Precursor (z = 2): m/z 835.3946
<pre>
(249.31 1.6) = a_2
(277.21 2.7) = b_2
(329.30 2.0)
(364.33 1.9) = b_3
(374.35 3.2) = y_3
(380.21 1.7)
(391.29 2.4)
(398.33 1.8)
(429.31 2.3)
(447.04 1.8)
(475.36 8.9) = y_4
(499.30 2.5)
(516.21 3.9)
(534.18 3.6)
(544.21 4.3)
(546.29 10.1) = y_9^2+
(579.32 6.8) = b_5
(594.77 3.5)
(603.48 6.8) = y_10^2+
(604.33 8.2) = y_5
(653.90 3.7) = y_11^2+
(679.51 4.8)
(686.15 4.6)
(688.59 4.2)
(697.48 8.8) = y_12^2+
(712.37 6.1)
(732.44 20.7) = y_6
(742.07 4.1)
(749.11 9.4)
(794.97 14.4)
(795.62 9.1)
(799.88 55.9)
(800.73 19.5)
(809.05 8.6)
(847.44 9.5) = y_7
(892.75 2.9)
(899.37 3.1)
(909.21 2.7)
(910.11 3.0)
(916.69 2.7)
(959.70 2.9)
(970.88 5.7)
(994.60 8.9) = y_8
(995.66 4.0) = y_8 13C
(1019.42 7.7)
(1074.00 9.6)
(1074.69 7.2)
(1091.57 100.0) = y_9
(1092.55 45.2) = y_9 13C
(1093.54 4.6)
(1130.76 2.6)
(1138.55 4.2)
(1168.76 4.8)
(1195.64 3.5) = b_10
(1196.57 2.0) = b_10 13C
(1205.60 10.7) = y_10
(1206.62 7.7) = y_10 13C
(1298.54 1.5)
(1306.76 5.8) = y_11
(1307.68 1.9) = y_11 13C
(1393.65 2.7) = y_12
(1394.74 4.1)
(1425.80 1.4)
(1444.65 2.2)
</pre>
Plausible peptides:
* LYSTNPFDQETQAR (0.99)
PTMs: none | Monoisotopic mass: 1668.7744 Da | Precursor error: +0.2 ppm | Source protein: Protein DDI1 homolog 1 (Ddi1, Q9DAF3) | Protein positions: 206-219 | Species: Mus musculus

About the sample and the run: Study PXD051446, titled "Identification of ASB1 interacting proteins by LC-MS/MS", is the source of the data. The sample was sourced from Mus musculus. Conditions of this sample: material: testis; treatment: anti-ASB1 immunoprecipitation; extract: immunoprecipitate, in-gel tryptic digest. Proteolytic enzyme: trypsin. The measurements were made on LTQ Orbitrap Velos. Fragment masses are of low resolution, good to about 0.5 m/z.